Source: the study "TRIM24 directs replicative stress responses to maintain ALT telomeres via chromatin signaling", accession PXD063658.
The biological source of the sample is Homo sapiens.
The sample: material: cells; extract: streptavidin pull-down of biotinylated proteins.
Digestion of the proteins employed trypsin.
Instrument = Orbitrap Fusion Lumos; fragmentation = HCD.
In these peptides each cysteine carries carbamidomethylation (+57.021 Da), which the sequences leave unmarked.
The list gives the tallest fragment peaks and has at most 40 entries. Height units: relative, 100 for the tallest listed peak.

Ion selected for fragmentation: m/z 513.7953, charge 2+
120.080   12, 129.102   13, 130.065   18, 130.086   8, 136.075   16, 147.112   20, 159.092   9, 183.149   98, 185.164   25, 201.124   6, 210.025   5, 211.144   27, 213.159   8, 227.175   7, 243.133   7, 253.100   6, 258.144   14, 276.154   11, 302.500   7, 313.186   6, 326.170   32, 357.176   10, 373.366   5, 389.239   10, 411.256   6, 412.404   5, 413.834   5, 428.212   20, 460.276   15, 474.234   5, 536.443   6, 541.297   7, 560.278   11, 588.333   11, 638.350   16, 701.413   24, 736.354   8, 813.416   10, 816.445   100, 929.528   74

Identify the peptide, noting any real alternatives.
PLDLQALEK
Probability correct: 99%

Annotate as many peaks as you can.
y7 (816.445), a2 (183.149), y8 (929.528), b3 (326.170), b2 (211.144), y6 (701.413), int(DLQA) (428.212), y1 (147.112), b6 (638.350), y4 (460.276), y2-H2O (258.144), y1-H2O (129.102), y2 (276.154), y5 (588.333), int(DLQ) (357.176), y3 (389.239), y1-NH3 (130.086), int(LE) (243.133), int(LQA) (313.186)

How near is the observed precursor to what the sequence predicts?
By calculation the m/z is 513.7951, which means an error of +0.3 ppm.

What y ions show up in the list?
y1, y2, y3, y4, y5, y6, y7 and y8.